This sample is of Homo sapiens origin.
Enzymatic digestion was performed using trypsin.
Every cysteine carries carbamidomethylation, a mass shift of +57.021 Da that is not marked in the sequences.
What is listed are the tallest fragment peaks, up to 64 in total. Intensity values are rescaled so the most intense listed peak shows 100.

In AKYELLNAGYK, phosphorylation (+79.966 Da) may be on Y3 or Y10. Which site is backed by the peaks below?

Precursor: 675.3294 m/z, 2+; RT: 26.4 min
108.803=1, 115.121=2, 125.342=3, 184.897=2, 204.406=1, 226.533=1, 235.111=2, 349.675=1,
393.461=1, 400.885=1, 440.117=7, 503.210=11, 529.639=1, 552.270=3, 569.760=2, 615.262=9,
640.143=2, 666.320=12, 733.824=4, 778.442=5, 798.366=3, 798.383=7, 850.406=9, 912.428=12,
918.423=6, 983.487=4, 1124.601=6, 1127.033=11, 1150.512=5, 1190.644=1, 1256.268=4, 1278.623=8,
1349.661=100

The modification resides on Y3; written in full, AKY(ph)ELLNAGYK. Ion evidence (y7 at 778.442, b6 at 798.383 and b7 at 912.428) fits Y3, not Y10.

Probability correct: 0.99
Peak labels: 552.27 [y5], 778.44 [y7], 1150.51 [y9], 1278.62 [y10], 798.38 [b6], 912.43 [b7], 666.32 [p-H2O++]